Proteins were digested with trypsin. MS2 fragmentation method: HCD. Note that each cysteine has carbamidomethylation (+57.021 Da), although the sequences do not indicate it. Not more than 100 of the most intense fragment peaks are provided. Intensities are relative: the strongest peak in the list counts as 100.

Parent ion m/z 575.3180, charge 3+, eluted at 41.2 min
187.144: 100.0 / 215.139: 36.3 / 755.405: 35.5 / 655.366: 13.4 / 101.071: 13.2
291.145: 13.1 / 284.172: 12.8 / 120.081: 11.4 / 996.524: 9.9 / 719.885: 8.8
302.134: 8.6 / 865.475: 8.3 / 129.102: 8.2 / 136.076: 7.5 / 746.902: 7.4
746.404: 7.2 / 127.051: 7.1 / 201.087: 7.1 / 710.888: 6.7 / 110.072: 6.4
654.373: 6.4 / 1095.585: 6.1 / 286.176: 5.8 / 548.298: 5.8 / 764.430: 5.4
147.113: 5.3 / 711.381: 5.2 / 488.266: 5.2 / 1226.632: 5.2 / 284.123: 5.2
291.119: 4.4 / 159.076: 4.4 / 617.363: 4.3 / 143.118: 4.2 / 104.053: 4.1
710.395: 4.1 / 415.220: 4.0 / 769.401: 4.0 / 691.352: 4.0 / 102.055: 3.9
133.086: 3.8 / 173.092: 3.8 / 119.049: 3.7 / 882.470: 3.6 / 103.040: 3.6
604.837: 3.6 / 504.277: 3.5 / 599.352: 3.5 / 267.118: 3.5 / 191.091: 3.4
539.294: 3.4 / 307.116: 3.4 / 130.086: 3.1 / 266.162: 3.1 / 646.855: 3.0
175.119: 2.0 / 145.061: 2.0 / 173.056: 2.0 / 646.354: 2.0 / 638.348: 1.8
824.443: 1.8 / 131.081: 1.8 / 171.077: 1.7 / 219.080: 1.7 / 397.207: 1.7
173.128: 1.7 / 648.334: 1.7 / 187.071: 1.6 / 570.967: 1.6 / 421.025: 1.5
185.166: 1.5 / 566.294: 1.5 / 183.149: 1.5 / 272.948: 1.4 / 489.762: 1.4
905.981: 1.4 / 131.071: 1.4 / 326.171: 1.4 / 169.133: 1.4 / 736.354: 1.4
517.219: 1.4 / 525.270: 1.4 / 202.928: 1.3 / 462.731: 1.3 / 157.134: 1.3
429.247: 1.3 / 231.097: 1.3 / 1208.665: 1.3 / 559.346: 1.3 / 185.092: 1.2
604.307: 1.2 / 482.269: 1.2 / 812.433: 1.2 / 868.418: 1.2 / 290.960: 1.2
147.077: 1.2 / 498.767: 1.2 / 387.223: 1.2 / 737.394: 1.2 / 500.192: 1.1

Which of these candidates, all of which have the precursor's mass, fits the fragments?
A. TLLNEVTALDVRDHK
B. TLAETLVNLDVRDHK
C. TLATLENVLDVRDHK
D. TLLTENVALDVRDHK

Choice B (TLAETLVNLDVRDHK).

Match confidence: 99%
Assigned peaks: [(102.055, "imm E"), (110.072, "imm H"), (129.102, "y1-H2O"), (130.086, "y1-NH3"), (147.113, "y1"), (173.092, "AE-CO internal"), (187.144, "a2"), (201.087, "AE internal"), (215.139, "b2"), (231.097, "ET internal"), (266.162, "y2-H2O"), (284.123, "AET-H2O internal"), (284.172, "y2"), (286.176, "b3"), (302.134, "AET internal"), (387.223, "a4"), (397.207, "b4-H2O"), (415.220, "b4"), (489.762, "y8-H2O²⁺"), (498.767, "y8²⁺"), (539.294, "y9-H2O²⁺"), (548.298, "y9²⁺"), (604.837, "y10²⁺"), (646.354, "y11-H2O²⁺"), (646.855, "y11-NH3²⁺"), (654.373, "y5"), (655.366, "y11²⁺"), (710.395, "b7-H2O"), (710.888, "y12-H2O²⁺"), (711.381, "y12-NH3²⁺"), (719.885, "y12²⁺"), (746.404, "y13-H2O²⁺"), (746.902, "y13-NH3²⁺"), (755.405, "y13²⁺"), (769.401, "y6"), (824.443, "b8-H2O"), (882.470, "y7"), (996.524, "y8"), (1095.585, "y9"), (1208.665, "y10")]